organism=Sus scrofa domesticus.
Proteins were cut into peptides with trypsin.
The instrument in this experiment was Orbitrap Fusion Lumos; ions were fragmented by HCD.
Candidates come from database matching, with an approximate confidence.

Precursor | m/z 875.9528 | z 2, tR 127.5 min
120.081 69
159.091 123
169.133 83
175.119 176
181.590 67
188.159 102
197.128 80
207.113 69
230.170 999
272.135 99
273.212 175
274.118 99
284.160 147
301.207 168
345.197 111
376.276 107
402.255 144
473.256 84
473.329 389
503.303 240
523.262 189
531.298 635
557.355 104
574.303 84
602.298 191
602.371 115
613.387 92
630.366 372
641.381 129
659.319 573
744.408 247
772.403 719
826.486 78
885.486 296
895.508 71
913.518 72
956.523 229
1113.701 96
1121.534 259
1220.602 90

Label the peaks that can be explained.
y1 (175.119), y4 (523.262), y9 (1121.534), y10 (1220.602), b1 (301.207), b2 (402.255), b3 (531.298), b4 (630.366), b6 (826.486), b7 (913.518), y2-NH3 (272.135), y10-NH3^2+ (602.298), b7-H2O (895.508), a1 (273.212), a3 (503.303), a4 (602.371), internal PVS (284.160), imm(F) (120.081), imm(W) (159.091), intact tag (230.170)

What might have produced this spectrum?
[TMT6plex]-ATEVPVSWESFNR
Assignment confidence: secure, 99%
Probably co-isolated: [TMT6plex]-DAGEGLLAVQITDPEGK[TMT6plex]PK[TMT6plex] [z=3] - y1 (376.276), b3 (473.256), y2 (473.329), b5 (659.319), b6 (772.403), b7 (885.486), b8 (956.523), y6 (1113.701)